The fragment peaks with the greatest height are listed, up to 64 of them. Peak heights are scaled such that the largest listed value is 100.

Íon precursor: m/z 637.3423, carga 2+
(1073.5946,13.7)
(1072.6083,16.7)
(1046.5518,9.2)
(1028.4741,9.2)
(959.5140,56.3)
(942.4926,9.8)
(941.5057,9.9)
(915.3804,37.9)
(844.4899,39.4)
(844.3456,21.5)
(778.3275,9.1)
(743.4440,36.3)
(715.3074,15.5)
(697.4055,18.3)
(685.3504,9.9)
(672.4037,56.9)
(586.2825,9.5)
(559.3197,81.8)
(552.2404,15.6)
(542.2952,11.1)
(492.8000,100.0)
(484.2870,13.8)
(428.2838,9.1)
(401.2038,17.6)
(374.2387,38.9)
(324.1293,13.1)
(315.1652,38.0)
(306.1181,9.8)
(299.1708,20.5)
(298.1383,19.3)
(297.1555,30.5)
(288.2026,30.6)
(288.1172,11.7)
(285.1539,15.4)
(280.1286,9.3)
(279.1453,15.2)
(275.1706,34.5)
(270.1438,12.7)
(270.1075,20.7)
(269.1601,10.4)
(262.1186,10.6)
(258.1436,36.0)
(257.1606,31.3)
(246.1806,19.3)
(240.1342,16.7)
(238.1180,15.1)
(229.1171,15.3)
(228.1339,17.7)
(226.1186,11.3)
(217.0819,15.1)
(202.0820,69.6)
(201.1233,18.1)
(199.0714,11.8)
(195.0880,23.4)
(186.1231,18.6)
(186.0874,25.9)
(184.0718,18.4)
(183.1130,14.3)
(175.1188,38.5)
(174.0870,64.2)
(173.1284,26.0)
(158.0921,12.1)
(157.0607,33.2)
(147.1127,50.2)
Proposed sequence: NSLDTALGQVQK (confidence 99%)
Mods: none; Monoisotopic mass: 1272.6674 Da; Mass error: +2.1 ppm; Intensity explained: 64%; From protein: NADPH oxidase activator 1 (NOXA1, F7AD30); Taxon: Equus caballus; Order not shown by the fragments: N1-S2, G8-Q9
Assignments:
147.1127,y_1
275.1706,y_2
374.2387,y_3
559.3197,y_5
672.4037,y_6
743.4440,y_7
844.4899,y_8
959.5140,y_9
1072.6083,y_10
202.0820,b_2
315.1652,b_3
257.1606,y_2-H2O
258.1436,y_2-NH3
484.2870,y_4-H2O
542.2952,y_5-NH3
941.5057,y_9-H2O
942.4926,y_9-NH3
184.0718,b_2-H2O
297.1555,b_3-H2O
298.1383,b_3-NH3
174.0870,a_2
158.0921,internal GQ-CO
173.1284,internal SL-CO
183.1130,internal SL-H2O
186.0874,internal GQ
199.0714,internal DT-H2O
201.1233,internal SL
217.0819,internal DT
228.1339,internal QV
229.1171,internal LD
270.1075,internal DTA-H2O
285.1539,internal GQV
288.1172,internal DTA
299.1708,internal LGQ
401.2038,internal LDTA

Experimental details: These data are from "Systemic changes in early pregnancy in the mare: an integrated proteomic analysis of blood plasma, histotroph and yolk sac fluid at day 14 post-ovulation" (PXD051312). The biological material was derived from Equus caballus. The study examines systemic proteome changes in early equine pregnancy by comparing blood plasma from pregnant and non-pregnant Thoroughbred mares at day 14 after ovulation. Plasma results were aligned with proteomes of uterine fluid (histotroph) and conceptus yolk sac fluid from 14-day pregnant mares. Digestion protease: trypsin. The spectra were recorded with HCD fragmentation.